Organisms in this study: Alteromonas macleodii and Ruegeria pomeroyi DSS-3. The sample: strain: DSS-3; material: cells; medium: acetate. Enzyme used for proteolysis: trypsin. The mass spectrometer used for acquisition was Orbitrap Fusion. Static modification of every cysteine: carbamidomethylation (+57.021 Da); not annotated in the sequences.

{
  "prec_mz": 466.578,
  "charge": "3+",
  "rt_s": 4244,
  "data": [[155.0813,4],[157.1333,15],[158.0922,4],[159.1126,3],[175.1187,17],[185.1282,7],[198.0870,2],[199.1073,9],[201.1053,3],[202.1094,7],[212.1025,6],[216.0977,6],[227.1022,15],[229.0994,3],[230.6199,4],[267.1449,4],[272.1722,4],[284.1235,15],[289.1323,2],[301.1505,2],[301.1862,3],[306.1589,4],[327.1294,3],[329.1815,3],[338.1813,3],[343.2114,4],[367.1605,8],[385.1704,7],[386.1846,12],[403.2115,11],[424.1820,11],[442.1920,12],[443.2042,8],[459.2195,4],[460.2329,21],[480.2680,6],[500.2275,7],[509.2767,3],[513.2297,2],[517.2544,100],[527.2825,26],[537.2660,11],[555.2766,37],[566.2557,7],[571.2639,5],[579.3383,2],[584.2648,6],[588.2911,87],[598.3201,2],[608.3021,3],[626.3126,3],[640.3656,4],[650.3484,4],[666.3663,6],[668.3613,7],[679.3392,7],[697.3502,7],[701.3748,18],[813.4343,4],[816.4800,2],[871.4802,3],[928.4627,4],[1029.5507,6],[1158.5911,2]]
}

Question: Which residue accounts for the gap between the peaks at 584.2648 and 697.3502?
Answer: The spacing of 113.0854 matches leucine or isoleucine (L/I), whose residue mass is 113.0841.

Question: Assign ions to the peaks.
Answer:
internal GP: 155.0813
internal IA-CO: 157.1333
y1-NH3: 158.0922
y1: 175.1187
internal IA: 185.1282
internal GTG-H2O: 198.0870
internal PE-CO: 199.1073
internal PM-CO: 201.1053
y3^2: 202.1094
internal GGP: 212.1025
internal GTG: 216.0977
internal PE: 227.1022
internal PM: 229.0994
y4^2: 230.6199
internal PEG: 284.1235
y2-NH3: 289.1323
y2: 306.1589
internal GTGI: 329.1815
internal PEGT: 385.1704
y3-NH3: 386.1846
y3: 403.2115
internal PEGTG: 442.1920
y4-NH3: 443.2042
y4: 460.2329
y5-NH3: 500.2275
y5: 517.2544
internal PEGTGI: 555.2766
b7-H2O: 566.2557
y6-NH3: 571.2639
b7: 584.2648
y6: 588.2911
b8-H2O: 679.3392
b8: 697.3502
y7: 701.3748
y9: 871.4802
y11: 1029.5507
y12: 1158.5911

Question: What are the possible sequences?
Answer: AAPEGTGIIAGGPMR
Confidence in the match: near certain

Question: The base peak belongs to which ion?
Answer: m/z 517.2544 is y5: the last 5 residues (GGPMR), charge 1+.